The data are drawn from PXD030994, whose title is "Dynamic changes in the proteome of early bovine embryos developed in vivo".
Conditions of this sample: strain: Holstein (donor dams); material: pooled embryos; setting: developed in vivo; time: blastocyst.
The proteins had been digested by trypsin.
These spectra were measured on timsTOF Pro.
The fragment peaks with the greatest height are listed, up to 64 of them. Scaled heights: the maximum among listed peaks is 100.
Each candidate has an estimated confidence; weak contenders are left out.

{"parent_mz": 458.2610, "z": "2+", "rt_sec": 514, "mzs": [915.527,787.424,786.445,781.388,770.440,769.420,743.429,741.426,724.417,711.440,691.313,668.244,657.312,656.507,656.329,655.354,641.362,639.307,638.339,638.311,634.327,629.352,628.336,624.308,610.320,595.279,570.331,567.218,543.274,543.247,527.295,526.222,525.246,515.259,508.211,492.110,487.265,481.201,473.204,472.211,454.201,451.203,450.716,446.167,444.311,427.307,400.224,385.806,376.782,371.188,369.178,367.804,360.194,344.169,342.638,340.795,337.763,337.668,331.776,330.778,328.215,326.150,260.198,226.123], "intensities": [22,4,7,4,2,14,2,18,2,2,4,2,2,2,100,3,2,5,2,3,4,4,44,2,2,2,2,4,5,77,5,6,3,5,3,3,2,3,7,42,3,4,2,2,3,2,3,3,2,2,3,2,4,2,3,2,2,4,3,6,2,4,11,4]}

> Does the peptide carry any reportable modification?
No, none.

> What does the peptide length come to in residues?
8 residues.

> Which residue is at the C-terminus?
Lysine (K).

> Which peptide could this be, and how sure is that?
ERADAIIK
Est. probability: 85%

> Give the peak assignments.
mz,ion
260.198,y(2)
371.188,int ADAI
444.311,y(4)
454.201,b(4)-H2O
472.211,b(4)
525.246,b(5)-H2O
526.222,b(5)-NH3
543.247,b(5)
628.336,a(6)
638.311,b(6)-H2O
639.307,b(6)-NH3
656.329,b(6)
769.420,b(7)